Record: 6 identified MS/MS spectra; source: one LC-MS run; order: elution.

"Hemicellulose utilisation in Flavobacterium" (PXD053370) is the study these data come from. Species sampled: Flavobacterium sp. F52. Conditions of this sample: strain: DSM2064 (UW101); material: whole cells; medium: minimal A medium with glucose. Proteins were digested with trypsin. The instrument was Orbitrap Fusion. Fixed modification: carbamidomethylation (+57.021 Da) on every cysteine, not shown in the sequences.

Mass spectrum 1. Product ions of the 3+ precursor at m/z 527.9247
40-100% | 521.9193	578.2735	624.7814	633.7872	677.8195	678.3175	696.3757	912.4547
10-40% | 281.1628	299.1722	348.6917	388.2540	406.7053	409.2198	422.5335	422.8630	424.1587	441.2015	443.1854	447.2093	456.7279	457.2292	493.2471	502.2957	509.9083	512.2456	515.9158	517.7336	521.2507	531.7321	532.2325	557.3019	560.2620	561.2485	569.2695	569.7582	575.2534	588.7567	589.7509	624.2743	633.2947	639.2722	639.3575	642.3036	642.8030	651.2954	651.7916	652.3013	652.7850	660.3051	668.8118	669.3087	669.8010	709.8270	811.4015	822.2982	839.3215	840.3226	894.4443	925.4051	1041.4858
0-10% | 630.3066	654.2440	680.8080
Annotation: 281.1628 is b3-H2O | 299.1722 is b3 | 348.6917 is y7^2 | 388.2540 is y4 | 409.2198 is b4-H2O | 424.1587 is DGHN internal | 443.1854 is AQNE internal | 456.7279 is y9^2 | 457.2292 is y9^2 iso1 | 502.2957 is y5 | 512.2456 is y10-H2O^2 | 521.2507 is y10^2 | 521.9193 is precursor-H2O^3 | 531.7321 is b10-H2O^2 | 532.2325 is b10-NH3^2 | 569.2695 is y11-H2O^2 | 569.7582 is y11-NH3^2 | 578.2735 is y11^2 | 588.7567 is b11-H2O^2 | 624.2743 is b12-H2O^2 | 633.2947 is y12-H2O^2 | 633.7872 is y12-NH3^2 | 639.3575 is y6 | 642.3036 is y12^2 | 652.3013 is b6-H2O | 668.8118 is y13-H2O^2 | 669.3087 is y13-NH3^2 | 677.8195 is y13^2 | 678.3175 is y13^2 iso1 | 680.8080 is b13-H2O^2 | 696.3757 is y7 | 709.8270 is b14-NH3^2 | 811.4015 is y8 | 894.4443 is y9-H2O | 912.4547 is y9 | 925.4051 is b9-H2O | 1041.4858 is y10
First choice: QVAQNETDGHNALGK (very high)
Precursor mass error: -1.3 ppm

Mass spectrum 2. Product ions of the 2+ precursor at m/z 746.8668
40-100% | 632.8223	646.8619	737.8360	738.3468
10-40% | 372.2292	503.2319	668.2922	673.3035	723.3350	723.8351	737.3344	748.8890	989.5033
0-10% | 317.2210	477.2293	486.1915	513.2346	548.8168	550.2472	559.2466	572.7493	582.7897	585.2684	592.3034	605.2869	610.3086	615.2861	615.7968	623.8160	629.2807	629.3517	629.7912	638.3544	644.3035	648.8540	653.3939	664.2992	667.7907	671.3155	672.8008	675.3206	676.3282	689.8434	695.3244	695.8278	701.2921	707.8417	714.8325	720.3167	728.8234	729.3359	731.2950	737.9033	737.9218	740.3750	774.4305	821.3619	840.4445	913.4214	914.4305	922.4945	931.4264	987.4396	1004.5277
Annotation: 317.2210 is y3 | 623.8160 is y11-H2O^2 | 632.8223 is y11^2 | 689.8434 is y12^2 | 701.2921 is b6-H2O | 738.3468 is precursor-NH3^2 | 774.4305 is y7 | 1004.5277 is y9
First choice: NNPYTEEKAELGK (high)
Precursor mass error: -1.0 ppm

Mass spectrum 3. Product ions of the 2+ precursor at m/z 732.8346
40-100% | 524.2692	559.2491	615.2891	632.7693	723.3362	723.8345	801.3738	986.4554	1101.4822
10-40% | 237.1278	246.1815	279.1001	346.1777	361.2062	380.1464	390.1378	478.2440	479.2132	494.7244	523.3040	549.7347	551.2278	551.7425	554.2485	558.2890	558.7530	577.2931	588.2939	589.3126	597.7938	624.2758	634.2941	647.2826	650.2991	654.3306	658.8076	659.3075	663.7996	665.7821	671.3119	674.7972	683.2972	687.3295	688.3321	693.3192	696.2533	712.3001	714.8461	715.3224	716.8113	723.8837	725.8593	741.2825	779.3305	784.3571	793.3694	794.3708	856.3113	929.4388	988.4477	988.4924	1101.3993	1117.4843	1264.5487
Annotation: 246.1815 is y2 | 346.1777 is b3-H2O | 361.2062 is y3 | 380.1464 is TYD internal | 479.2132 is b4 | 524.2692 is y4 | 632.7693 is y10^2 | 674.7972 is y11-NH3^2 | 683.2972 is y11^2 | 687.3295 is y5 | 723.8345 is precursor-H2O^2 | 784.3571 is y6-NH3 | 801.3738 is y6 | 929.4388 is y7 | 986.4554 is y8 | 1101.4822 is y9 | 1264.5487 is y10
First choice: VTYDGQNYYDVK (very high)
Precursor mass error: -1.5 ppm

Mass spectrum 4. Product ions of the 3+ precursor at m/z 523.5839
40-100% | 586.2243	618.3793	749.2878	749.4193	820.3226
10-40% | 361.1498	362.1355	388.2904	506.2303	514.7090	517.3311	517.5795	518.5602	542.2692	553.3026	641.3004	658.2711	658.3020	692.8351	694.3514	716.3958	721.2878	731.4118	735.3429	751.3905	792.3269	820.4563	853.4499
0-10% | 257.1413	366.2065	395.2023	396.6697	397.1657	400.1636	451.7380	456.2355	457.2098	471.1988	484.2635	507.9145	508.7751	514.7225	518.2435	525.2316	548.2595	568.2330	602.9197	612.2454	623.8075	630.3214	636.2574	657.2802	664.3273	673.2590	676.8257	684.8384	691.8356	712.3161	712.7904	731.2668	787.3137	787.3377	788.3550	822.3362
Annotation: 362.1355 is MTE internal | 366.2065 is y6-H2O^2 | 388.2904 is y3 | 471.1988 is b4 | 517.3311 is y4 | 517.5795 is precursor-H2O^3 | 586.2243 is b5 | 618.3793 is y5 | 691.8356 is y11^2 | 721.2878 is a6 | 731.4118 is y6-H2O | 749.2878 is b6 | 749.4193 is y6 | 792.3269 is a7 | 820.3226 is b7 | 820.4563 is y7
First choice: GEHFDYAMTELKK (very high)
Precursor mass error: -2.7 ppm

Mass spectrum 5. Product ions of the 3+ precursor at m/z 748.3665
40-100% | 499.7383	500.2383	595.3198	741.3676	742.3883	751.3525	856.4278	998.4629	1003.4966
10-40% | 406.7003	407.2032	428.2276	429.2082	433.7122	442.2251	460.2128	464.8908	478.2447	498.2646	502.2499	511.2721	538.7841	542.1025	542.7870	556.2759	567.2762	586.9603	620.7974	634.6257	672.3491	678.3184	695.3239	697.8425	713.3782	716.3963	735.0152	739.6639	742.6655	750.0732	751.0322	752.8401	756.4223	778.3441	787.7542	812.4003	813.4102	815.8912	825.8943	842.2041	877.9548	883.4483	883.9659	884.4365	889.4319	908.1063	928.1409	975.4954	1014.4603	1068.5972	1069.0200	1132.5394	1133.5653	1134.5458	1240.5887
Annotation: 406.7003 is b8^2 | 433.7122 is b9-NH3^2 | 442.2251 is b9^2 | 498.2646 is y4 | 499.7383 is b10^2 | 502.2499 is y8^2 | 556.2759 is b11^2 | 595.3198 is y5 | 620.7974 is b12^2 | 741.3676 is b7 | 742.3883 is y6 | 751.3525 is b14^2 | 812.4003 is b8 | 856.4278 is y7 | 998.4629 is b10 | 1003.4966 is y8 | 1132.5394 is y9 | 1240.5887 is b12
First choice: LAHYANAAADIEFNFPFGFK (very high)
Precursor mass error: -3.1 ppm

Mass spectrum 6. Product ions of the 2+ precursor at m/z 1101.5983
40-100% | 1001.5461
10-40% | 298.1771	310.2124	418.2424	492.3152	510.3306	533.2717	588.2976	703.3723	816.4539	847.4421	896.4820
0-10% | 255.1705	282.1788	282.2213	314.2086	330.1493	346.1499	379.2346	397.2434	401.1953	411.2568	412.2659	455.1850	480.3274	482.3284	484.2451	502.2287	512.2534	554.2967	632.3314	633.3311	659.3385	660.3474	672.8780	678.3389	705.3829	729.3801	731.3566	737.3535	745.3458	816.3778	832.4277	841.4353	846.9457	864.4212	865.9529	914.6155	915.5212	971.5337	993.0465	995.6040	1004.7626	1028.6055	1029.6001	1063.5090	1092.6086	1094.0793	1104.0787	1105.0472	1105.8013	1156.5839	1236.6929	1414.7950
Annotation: 298.1771 is b3 | 310.2124 is PLV internal | 411.2568 is b4 | 418.2424 is y3 | 492.3152 is b5-H2O | 510.3306 is b5 | 533.2717 is y4 | 632.3314 is y5 | 659.3385 is PLVYDA internal | 703.3723 is y6 | 816.4539 is y7 | 841.4353 is b8-H2O | 846.9457 is y15^2 | 847.4421 is y15^2 iso1 | 896.4820 is y16^2 | 915.5212 is y8 | 993.0465 is y18-NH3^2 | 1001.5461 is y18^2 | 1028.6055 is y9 | 1029.6001 is y9 iso1 | 1092.6086 is precursor-H2O^2 | 1156.5839 is b11-H2O | 1414.7950 is y13
First choice: SIPLVYDASDLIVLAVDKDR (very high)
Precursor mass error: -5.6 ppm